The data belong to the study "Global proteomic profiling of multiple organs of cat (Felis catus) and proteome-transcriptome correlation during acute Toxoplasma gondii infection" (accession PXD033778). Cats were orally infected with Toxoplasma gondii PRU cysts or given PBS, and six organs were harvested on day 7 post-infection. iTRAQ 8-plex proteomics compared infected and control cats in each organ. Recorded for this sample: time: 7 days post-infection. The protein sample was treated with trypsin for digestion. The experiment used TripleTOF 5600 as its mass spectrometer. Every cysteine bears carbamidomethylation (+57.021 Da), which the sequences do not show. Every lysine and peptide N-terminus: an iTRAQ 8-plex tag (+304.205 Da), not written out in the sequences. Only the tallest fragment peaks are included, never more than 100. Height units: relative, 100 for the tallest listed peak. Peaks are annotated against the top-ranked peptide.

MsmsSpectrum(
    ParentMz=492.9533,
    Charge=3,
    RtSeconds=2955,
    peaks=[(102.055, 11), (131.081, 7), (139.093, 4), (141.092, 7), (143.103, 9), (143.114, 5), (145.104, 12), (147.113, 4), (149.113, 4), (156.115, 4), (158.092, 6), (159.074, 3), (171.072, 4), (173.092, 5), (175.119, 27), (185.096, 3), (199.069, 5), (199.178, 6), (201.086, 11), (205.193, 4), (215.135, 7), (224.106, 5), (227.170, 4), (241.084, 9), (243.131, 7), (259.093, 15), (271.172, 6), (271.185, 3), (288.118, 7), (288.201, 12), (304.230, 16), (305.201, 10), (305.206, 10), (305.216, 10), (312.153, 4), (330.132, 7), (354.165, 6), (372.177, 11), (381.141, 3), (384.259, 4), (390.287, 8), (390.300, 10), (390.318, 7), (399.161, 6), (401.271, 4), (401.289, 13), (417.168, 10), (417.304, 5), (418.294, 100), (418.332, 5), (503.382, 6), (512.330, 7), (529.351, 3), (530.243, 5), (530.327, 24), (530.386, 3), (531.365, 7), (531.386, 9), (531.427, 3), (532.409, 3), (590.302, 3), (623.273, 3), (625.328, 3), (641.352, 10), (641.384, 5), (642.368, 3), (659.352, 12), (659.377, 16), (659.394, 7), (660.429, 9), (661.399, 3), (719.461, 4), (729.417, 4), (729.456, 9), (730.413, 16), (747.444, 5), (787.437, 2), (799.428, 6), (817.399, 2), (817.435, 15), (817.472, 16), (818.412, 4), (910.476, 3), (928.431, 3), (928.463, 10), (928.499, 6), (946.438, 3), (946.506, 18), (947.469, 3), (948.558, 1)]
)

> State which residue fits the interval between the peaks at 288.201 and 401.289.
A difference of 113.088 is observed; it matches leucine or isoleucine (L/I), residue mass 113.084.

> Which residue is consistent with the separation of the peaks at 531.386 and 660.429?
Peak-to-peak difference 129.043; matches glutamate (E), residue mass 129.043.

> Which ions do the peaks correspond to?
ion	m/z
E immonium	102.055
y1-NH3	158.092
int. AE-CO	173.092
y1	175.119
int. AE	201.086
int. EE-H2O	241.084
int. EE	259.093
y2-NH3	271.172
int. ESA	288.118
y2	288.201
int. AEE	330.132
int. EEL-H2O	354.165
int. EEL	372.177
y3-NH3	384.259
a1	390.300
y3	401.289
b1	418.294
a2	503.382
y4	530.327
b2	531.386
y5-H2O	641.352
y5	659.377
b3	660.429
a4	719.461
b4-H2O	729.456
y6	730.413
b4	747.444
y7-H2O	799.428
y7	817.435
y8-H2O	928.463

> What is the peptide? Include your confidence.
LIESAEELIR
ID confidence: confident, 99%
Alternatives: nothing close

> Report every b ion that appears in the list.
b1, b2, b3 and b4.